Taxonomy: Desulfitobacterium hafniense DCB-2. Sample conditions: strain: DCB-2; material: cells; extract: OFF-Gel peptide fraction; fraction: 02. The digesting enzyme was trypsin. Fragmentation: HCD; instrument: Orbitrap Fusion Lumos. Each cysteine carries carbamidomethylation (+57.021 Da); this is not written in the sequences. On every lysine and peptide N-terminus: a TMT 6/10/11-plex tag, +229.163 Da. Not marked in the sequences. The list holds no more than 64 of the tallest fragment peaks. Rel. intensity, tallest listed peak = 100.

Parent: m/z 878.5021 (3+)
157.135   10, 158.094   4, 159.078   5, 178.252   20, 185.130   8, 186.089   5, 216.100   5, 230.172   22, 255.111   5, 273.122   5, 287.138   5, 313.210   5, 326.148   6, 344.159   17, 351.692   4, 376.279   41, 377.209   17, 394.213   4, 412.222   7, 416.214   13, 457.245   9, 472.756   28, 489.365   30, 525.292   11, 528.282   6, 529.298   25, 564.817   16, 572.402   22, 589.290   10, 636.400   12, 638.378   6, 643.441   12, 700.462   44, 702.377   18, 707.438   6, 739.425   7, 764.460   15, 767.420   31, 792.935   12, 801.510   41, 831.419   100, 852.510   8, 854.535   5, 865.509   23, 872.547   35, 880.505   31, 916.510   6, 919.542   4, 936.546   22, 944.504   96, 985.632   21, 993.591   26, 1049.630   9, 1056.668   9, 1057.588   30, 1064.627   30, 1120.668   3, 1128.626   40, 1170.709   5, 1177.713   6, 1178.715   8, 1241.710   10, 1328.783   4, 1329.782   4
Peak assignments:
LA-CO internal	157.14
NA-CO internal	158.09
GT internal	159.08
LA internal	185.13
NA internal	186.09
TN internal	216.10
tag ion	230.17
GTN-H2O internal	255.11
GTN internal	273.12
TNA internal	287.14
GTNA internal	344.16
y1	376.28
b1	377.21
y2	489.37
b3-CH4SO	525.29
y3-CH4SO	572.40
b3	589.29
y3	636.40
b4-CH4SO	638.38
y4-CH4SO	643.44
y5-CH4SO	700.46
b4	702.38
y4	707.44
y5	764.46
b5-CH4SO	767.42
y6-CH4SO	801.51
b5	831.42
y6	865.51
y7-CH4SO	872.55
b6-CH4SO	880.51
a6	916.51
y7	936.55
b6	944.50
y8-CH4SO	985.63
b7-CH4SO	993.59
y8	1049.63
y9-CH4SO	1056.67
b7	1057.59
b8-CH4SO	1064.63
y9	1120.67
b8	1128.63
y10-CH4SO	1170.71
b9-CH4SO	1177.71
b9-CH4SO M+1	1178.72
b9	1241.71
y12-CH4SO	1328.78
y12-CH4SO M+1	1329.78
Hits:
1. M(ox)PDLEILALGTNALATGAM(ox)LK, confident, 99%
Molecular formula: C110[13C]8H203N25[15N]2O35S2 | Theoretical neutral mass: 2632.4585 Da | Error: +9.8 ppm | Bond coverage: 17 of 20 | Source protein: DUF3842 family protein (Dhaf_3632, B8FQW2) | Protein positions: 25-45 | Residues the ladder does not order: P2-D3, G10-N12